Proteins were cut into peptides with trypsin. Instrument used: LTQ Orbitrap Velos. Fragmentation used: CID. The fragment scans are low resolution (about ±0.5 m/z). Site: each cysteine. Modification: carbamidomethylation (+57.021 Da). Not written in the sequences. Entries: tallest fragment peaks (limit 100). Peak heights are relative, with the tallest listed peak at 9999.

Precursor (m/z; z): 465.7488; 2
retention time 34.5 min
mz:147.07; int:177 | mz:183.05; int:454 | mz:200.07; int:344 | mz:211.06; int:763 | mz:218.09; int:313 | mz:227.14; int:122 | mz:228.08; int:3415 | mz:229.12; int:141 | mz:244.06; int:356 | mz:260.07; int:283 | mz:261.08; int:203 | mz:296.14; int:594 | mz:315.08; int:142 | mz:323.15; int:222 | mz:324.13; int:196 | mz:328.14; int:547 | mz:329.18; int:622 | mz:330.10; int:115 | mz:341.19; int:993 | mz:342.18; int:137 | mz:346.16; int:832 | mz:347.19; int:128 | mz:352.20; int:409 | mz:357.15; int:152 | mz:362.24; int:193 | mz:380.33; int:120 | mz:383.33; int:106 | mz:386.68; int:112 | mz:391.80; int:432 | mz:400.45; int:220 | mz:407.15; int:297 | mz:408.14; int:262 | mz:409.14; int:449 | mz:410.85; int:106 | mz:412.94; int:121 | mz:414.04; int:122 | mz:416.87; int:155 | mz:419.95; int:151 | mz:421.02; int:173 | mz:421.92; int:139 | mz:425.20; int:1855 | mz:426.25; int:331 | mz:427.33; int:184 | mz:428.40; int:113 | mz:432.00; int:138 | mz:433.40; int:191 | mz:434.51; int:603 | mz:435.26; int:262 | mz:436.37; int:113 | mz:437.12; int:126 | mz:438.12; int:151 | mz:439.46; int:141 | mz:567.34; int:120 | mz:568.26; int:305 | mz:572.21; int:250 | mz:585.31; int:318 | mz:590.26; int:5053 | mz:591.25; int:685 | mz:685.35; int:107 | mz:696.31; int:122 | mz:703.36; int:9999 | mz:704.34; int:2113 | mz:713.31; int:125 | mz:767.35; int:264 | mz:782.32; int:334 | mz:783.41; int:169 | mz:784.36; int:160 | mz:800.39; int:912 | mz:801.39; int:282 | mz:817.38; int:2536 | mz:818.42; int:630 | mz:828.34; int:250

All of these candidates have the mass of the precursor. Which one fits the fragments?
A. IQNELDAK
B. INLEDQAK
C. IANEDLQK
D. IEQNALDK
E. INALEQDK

Selected: B, INLEDQAK. Counting the matched b and y ions gives 6 for A, 14 for B, 5 for C, 4 for D and 8 for E.

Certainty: 0.99
Peak identities:
| m/z | ion |
|---|---|
| 703.36 | y6 |
| 590.26 | y5 |
| 228.08 | b2 |
| 817.38 | y7 |
| 704.34 | y6 iso1 |
| 341.19 | b3 |
| 800.39 | y7-17 |
| 346.16 | y3 |
| 211.06 | b2-17 |
| 591.25 | y5 iso1 |
| 818.42 | y7 iso1 |
| 329.18 | y3-17 |
| 328.14 | y3-18 |
| 409.14 | y7^2+ |
| 352.20 | y6^2+ |
| 585.31 | b5 |
| 218.09 | y2 |
| 568.26 | b5-17 |
| 801.39 | y7-17 iso1 |
| 767.35 | b7-17 |
| 572.21 | y5-18 |
| 323.15 | b3-18 |